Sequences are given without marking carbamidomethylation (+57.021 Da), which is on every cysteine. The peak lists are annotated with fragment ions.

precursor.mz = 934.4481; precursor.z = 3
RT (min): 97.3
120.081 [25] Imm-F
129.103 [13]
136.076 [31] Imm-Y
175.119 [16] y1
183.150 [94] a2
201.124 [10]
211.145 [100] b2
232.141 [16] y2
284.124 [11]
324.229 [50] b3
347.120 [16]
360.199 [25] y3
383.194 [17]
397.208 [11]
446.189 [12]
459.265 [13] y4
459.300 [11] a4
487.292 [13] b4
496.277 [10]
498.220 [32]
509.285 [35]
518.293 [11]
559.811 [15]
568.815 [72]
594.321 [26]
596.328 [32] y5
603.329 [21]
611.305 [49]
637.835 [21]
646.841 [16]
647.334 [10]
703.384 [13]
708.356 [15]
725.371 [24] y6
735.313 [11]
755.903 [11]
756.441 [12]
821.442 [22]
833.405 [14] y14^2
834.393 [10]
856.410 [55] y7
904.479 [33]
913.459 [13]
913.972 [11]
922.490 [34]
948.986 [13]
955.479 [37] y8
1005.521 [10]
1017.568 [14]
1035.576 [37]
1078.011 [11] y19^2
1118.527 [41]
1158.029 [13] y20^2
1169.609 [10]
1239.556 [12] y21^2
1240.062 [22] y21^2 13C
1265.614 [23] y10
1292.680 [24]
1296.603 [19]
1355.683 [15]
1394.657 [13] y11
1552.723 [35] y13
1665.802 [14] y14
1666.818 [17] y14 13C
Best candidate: PILYCSDTSVIGTEFYVMEHVQGR (confident, 99%)
Modifications: only the fixed ones; Mass error: +0.9 ppm; Bonds covered: 16 of 23; Taxon: Homo sapiens; Measured neutral mass: 2800.322 Da

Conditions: Sample from Homo sapiens. Proteolysis was carried out with trypsin. Precursors were fragmented using HCD.